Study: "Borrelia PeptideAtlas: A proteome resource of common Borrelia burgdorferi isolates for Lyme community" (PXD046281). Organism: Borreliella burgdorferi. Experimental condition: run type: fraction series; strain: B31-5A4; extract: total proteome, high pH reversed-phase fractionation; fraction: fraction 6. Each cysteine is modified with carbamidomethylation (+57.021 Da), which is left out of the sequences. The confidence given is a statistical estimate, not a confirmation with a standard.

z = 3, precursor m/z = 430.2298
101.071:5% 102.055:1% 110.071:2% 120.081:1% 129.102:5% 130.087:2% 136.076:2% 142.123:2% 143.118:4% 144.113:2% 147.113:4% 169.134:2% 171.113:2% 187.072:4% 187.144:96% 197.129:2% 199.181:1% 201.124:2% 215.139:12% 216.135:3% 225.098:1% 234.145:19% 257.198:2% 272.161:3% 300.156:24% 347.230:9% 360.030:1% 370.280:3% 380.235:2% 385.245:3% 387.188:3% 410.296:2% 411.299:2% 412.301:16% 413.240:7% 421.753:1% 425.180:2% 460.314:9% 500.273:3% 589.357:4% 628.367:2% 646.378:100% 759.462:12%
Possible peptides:
1. NEDLGLGESIIK with an M+1 precursor (0.75)
2. N[+0.9840]EDLGLGESIIK (0.15)
Measured neutral mass: 1287.668 Da (M+1 peak)
Peak identities for the leading candidate: imm(E) at 102.055, y1-H2O at 129.102, y1-NH3 at 130.087, int. LG-CO at 143.118, y1 at 147.113, int. LG at 171.113, int. GE at 187.072, y3++ at 187.144, int. SI at 201.124, int. LGE at 300.156, y7++ at 380.235, int. LGES at 387.188, y4 at 460.314, y5 at 589.357, y6-H2O at 628.367, y6 at 646.378, y7 at 759.462